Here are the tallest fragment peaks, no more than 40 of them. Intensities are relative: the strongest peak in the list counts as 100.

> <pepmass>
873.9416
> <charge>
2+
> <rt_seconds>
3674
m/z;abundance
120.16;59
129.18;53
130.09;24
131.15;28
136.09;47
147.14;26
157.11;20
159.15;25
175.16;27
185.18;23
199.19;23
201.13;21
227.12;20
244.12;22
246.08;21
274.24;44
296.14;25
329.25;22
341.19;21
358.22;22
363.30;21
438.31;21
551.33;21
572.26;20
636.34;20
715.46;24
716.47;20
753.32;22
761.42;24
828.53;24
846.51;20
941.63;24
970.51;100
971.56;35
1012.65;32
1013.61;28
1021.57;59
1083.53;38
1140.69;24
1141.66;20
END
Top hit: IC[+57.0215]YGGIIPESYYLAK
Posterior probability: 90%
PTMs: carbamidomethylation on C2
Elemental formula: C82H123N17O23S
Backbone bonds with an ion: 5 of 14
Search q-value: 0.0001
Residues whose order the peaks leave open: I1-C2, Y3-G5, P8-A14
What each peak is:
147.14  y1
970.51  y8
1083.53  y9
274.24  b2
551.33  b5
129.18  y1-18
201.13  y2-17
246.08  a2
636.34  a6
846.51  a8
136.09  Imm-Y
971.56  y8 isotope

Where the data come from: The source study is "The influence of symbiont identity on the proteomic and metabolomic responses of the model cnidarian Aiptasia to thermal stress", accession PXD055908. Sample organism: Exaiptasia diaphana. Sample details: material: host tissue fraction (symbionts removed). The proteins were cleaved with trypsin. MS2 spectra: HCD, acquired on Orbitrap Fusion Lumos. Fragments were measured at unit resolution, so match them within 0.5 m/z.